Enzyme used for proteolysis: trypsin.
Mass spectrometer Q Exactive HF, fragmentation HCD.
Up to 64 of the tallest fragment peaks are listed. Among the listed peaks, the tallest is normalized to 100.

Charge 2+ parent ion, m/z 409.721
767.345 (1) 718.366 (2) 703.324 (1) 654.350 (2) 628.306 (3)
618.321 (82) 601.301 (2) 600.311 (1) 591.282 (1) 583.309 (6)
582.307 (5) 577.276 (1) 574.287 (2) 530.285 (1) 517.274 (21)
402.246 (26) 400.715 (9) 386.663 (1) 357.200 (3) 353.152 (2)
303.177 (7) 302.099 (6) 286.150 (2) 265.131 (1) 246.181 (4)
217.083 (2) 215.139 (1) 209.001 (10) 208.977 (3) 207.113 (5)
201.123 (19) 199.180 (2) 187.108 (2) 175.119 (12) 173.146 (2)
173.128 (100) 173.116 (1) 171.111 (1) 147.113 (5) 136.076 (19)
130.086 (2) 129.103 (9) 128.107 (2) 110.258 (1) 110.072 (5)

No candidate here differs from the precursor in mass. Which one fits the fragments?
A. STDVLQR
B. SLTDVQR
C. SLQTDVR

Candidate B: SLTDVQR.

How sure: 99%
Labelled peaks:
173.128	a2
618.321	y5
402.246	y3
517.274	y4
201.123	b2
175.119	y1
400.715	parent-H2O++
303.177	y2
357.200	y6-H2O++
286.150	y2-NH3
217.083	internal-TD
215.139	internal-LT
600.311	y5-H2O